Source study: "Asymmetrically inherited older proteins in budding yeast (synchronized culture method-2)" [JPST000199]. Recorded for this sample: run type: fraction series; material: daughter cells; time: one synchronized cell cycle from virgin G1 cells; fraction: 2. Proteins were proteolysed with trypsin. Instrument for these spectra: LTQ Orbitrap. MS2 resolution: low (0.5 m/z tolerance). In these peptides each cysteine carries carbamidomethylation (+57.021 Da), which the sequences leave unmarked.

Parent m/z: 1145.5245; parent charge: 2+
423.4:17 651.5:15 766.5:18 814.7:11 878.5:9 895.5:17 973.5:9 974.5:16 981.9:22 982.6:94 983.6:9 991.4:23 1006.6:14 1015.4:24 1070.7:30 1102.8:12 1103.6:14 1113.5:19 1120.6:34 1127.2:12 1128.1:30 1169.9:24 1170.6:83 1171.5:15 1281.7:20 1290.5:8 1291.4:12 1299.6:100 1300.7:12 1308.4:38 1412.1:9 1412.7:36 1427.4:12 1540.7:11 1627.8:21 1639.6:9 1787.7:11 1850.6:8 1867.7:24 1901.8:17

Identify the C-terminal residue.
Arginine, written R.

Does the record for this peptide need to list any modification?
Yes. Modification entry: a heavy SILAC label on R19.

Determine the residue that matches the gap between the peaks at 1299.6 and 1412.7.
Delta = 113.1; match: leucine or isoleucine (L/I) (residue mass 113.1).

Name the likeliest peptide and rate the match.
FIQNCSQIEGMSEDDIELR(+6.02)
Estimated confidence: very high, 99%

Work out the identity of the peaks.
423.4 y3 +ELR(+6.02), 651.5 y5 +DI, 766.5 y6 +D, 895.5 y7 +E, 982.6 y8 +S, 1113.5 y9 +M, 1170.6 y10 +G, 1299.6 y11 +E, 1412.7 y12 +I, 1540.7 y13 +Q, 1627.8 y14 +S, 814.7 y14²⁺, 1787.7 y15 +C, 1901.8 y16 +N, 1015.4 y17²⁺ +Q, 878.5 b7, 991.4 b8 +I, 1120.6 b9 +E, 1308.4 b11 +GM, 1639.6 b14 +SED, 1867.7 b16 +DI, 1281.7 y11-H2O, 1006.6 y17-H2O²⁺, 973.5 b8-H2O, 974.5 b8-NH3, 1103.6 b9-NH3, 1290.5 b11-H2O, 983.6 y8+i, 1171.5 y10+i, 1300.7 y11+i

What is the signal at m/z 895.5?
The annotation at m/z 895.5 is y7, which stands for the last 7 residues (EDDIELR), charge 1+.